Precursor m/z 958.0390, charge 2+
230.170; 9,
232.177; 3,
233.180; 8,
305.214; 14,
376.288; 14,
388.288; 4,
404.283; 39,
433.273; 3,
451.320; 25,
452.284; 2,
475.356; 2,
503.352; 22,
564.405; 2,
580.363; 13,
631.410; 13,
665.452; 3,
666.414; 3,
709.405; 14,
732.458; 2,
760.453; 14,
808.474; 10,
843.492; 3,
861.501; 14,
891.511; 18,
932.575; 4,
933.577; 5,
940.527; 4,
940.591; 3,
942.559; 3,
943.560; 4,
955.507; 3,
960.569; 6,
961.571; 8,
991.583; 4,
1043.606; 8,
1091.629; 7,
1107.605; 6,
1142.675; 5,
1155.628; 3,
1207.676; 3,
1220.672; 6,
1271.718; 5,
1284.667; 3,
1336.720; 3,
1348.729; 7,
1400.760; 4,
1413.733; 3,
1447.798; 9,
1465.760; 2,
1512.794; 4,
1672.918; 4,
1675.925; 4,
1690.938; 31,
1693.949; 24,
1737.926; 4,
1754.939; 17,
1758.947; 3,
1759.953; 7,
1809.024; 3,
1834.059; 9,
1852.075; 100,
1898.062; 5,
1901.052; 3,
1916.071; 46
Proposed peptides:
1) (tmtpro)-VVQETVM(ox)VEEK(tmtpro) - 99%
Formula: C71[13C]14H145N15[15N]4O27S
Theoretical neutral mass: 1914.0629 Da
Error: +0.3 ppm
Explained intensity: 48%
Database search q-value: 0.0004
Protein's organism: Python bivittatus
Neutral mass: 1914.063 Da
Order not shown by the fragments: none
Peak assignments: 305.214 tag ion | 376.288 a1 | 404.283 b1 | 451.320 y1 | 475.356 a2 | 503.352 b2 | 580.363 y2 | 631.410 b3 | 709.405 y3 | 732.458 a4 | 760.453 b4 | 808.474 y4 | 843.492 b5-H2O | 861.501 b5 | 891.511 y5-CH4SO | 932.575 a6 | 942.559 b6-H2O | 955.507 y5 | 960.569 b6 | 961.571 b6+i | 1043.606 b7-CH4SO | 1091.629 y7-CH4SO | 1107.605 b7 | 1142.675 b8-CH4SO | 1155.628 y7 | 1220.672 y8-CH4SO | 1271.718 b9-CH4SO | 1284.667 y8 | 1348.729 y9-CH4SO | 1400.760 b10-CH4SO | 1447.798 y10-CH4SO

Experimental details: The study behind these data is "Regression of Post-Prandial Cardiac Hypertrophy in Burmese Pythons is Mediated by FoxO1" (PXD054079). Organism(s): Python bivittatus. Sample conditions: material: heart ventricle tissue; mixed: pooled feeding timepoints (TMT multiplex). Digested with trypsin. The data come from Q Exactive HF-X. The software merged each recognised isotope cluster into one peak at charge 1.